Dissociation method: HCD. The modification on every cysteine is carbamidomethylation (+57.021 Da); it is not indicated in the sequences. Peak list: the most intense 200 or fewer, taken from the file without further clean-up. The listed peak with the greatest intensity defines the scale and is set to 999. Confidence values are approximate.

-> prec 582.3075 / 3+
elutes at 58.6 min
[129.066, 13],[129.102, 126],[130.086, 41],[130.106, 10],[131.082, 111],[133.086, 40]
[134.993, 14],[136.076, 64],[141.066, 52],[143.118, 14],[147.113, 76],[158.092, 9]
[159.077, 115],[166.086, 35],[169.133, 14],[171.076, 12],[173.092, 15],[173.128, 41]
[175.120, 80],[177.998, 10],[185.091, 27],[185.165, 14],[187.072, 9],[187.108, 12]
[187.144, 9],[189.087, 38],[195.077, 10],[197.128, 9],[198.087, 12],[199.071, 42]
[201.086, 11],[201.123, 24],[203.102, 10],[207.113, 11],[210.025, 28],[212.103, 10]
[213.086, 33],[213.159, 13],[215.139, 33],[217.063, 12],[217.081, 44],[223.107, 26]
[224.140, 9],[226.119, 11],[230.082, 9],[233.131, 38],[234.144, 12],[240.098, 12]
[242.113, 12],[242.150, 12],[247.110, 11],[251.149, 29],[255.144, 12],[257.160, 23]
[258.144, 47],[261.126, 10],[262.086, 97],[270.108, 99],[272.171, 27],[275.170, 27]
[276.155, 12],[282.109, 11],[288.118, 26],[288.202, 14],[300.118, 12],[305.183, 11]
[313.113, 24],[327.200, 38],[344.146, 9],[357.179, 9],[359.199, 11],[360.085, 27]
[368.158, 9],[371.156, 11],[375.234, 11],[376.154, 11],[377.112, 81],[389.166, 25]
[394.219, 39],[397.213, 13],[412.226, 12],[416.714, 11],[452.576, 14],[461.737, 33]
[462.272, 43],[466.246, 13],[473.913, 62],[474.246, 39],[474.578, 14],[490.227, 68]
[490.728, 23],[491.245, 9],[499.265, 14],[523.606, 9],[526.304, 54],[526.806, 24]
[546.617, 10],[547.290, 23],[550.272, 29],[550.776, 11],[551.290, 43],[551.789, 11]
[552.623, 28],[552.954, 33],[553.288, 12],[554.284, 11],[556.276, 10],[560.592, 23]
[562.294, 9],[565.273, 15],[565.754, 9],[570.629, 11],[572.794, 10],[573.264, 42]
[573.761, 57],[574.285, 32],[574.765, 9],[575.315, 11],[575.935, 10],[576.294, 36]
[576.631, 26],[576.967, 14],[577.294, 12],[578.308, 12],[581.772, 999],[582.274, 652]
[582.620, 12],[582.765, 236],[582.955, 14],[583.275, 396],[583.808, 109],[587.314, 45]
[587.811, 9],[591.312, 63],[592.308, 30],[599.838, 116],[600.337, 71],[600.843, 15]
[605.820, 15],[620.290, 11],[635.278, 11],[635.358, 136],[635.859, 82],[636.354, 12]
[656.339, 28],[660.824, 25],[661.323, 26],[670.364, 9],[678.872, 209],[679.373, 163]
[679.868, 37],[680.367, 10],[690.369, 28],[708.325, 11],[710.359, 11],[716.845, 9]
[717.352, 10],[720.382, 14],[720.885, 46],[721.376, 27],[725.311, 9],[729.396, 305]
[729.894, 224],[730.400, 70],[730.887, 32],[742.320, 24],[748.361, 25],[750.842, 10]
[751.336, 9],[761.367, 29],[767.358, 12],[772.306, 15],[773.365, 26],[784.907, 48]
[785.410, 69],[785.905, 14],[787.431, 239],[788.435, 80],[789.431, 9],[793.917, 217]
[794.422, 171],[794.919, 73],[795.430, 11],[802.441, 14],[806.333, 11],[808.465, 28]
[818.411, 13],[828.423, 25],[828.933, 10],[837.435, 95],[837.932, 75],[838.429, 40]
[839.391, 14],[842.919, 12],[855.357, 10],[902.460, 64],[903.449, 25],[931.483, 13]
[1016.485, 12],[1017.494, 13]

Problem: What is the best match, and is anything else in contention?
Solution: ASETSAFSRPVLSHQK 99%

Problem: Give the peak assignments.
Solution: 147.113 y1, 275.170 y2, 412.226 y3, 499.265 y4, 808.465 y7, 526.304 y9^2, 599.838 y10^2, 635.358 y11^2, 678.872 y12^2, 729.396 y13^2, 793.917 y14^2, 837.435 y15^2, 159.077 b2, 288.118 b3, 389.166 b4, 129.102 y1-18, 130.086 y1-17, 257.160 y2-18, 258.144 y2-17, 394.219 y3-18, 670.364 y12-17^2, 720.885 y13-17^2, 784.907 y14-18^2, 785.410 y14-17^2, 828.423 y15-18^2, 141.066 b2-18, 270.108 b3-18, 371.156 b4-18, 1016.485 b10-18, 131.082 a2, 576.294 p-18^3, 169.133 internal PV-28, 171.076 internal TS-18, 173.128 internal LS-28, 185.165 internal VL-28, 189.087 internal TS, 197.128 internal PV, 199.071 internal SE-18, 201.123 internal LS, 213.159 internal VL, 217.081 internal SE, 130.106 y1-18+i, 526.806 y9^2+i, 576.631 p-18^3+i, 576.967 p-18^3+2i, 600.337 y10^2+i, 600.843 y10^2+2i, 635.859 y11^2+i, 679.373 y12^2+i, 729.894 y13^2+i, 730.400 y13^2+2i, 785.905 y14-17^2+i, 794.422 y14^2+i, 794.919 y14^2+2i, 837.932 y15^2+i, 838.429 y15^2+2i, 1017.494 b10-18+i

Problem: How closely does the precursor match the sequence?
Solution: From the calculated m/z, 582.3041, an error of +5.9 ppm follows.